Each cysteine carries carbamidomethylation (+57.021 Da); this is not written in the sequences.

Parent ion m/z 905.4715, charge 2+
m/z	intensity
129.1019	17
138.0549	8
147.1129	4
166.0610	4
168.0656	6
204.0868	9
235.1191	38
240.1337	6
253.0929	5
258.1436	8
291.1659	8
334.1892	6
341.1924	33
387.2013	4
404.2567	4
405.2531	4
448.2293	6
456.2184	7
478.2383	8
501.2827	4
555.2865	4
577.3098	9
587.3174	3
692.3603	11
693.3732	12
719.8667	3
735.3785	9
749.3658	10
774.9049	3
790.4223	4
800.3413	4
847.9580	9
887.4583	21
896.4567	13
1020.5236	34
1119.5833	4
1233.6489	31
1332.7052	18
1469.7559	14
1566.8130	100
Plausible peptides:
1. DKPHVNVGTIGHVDHGK | 99%
Modified residues: none | Chemical formula: C78H124N26O24 | Theoretical neutral mass: 1808.9282 Da | Protein's organism: Mus musculus
Peaks accounted for:
  129.10 y1-H2O
  147.11 y1
  235.12 internal PH
  240.13 internal VGT-H2O
  253.09 internal DH
  258.14 internal VGT
  334.19 internal PHV
  341.19 y3
  448.23 internal PHVN
  456.22 y4
  478.24 b4
  555.29 y5
  577.31 b5
  735.38 b14++
  749.37 y7
  774.90 y15-H2O++
  790.42 b7
  847.96 y16++
  896.46 parent-H2O++
  1020.52 y10
  1119.58 y11
  1233.65 y12
  1332.71 y13
  1469.76 b14
  1566.81 y15

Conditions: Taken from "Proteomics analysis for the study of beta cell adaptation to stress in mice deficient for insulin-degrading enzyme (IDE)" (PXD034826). The sample comes from Mus musculus. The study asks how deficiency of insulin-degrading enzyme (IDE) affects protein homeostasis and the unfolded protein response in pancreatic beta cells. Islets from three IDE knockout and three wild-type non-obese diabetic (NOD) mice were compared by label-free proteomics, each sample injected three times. Experimental condition: strain: NOD; material: pancreatic islets. Protein cleavage by trypsin. What were the spectra measured on? timsTOF. Fragment peaks have been charge-reduced to 1+ wherever their charge could be determined.